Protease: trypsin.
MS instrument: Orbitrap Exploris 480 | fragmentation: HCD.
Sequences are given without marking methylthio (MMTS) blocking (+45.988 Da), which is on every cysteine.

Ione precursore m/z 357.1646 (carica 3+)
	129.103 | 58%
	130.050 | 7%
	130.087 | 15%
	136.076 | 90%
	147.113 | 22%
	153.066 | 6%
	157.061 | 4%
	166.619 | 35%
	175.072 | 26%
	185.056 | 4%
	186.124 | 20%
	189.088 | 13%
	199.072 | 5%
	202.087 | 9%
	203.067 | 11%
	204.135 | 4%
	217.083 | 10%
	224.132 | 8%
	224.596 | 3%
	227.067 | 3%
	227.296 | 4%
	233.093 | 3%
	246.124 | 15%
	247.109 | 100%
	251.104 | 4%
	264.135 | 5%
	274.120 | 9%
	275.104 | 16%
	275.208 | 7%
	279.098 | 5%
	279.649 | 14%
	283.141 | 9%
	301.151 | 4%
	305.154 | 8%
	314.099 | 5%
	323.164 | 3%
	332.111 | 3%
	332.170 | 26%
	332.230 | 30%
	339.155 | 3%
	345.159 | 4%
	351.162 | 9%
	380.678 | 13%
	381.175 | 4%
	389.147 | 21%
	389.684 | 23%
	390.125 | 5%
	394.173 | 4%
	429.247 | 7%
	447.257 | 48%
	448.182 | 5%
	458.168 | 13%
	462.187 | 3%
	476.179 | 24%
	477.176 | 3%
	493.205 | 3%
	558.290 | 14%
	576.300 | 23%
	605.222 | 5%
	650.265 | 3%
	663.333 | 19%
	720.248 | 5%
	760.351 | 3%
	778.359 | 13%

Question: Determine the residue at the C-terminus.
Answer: K, lysine.

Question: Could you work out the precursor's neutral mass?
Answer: Taking the proton mass 1.00728 off the m/z and then multiplying by 3 gives 1068.472 Da.

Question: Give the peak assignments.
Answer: y1 (147.113), y2 (275.208), y3 (332.230), y3^2 (166.619), y4 (447.257), y4^2 (224.132), y5 (576.300), y6 (663.333), y6^2 (332.170), y7 (778.359), y7^2 (389.684), b8^2 (462.187), y1-H2O (129.103), y1-NH3 (130.087), y4-H2O (429.247), y5-H2O (558.290), y5-H2O^2 (279.649), y6-H2O^2 (323.164), y7-H2O (760.351), y7-H2O^2 (380.678), b2-H2O (274.120), b2-NH3 (275.104), b3-H2O (389.147), b4-H2O (476.179), b5-H2O (605.222), b6-H2O (720.248), a2 (264.135), precursor-H2O^3 (351.162), DS-CO internal (175.072), DS-H2O internal (185.056), GK internal (186.124), SE-CO internal (189.088), SE-H2O internal (199.072), DS internal (203.067), SE internal (217.083), YD-CO internal (251.104), YD internal (279.098), DGK internal (301.151), DSE-H2O internal (314.099), DSE internal (332.111), immonium Y (136.076)

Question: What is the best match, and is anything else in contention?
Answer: QYDSEDGKK [0.99]

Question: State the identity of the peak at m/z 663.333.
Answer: The signal at m/z 663.333 corresponds to y6, namely the last 6 residues (SEDGKK), charge 1+.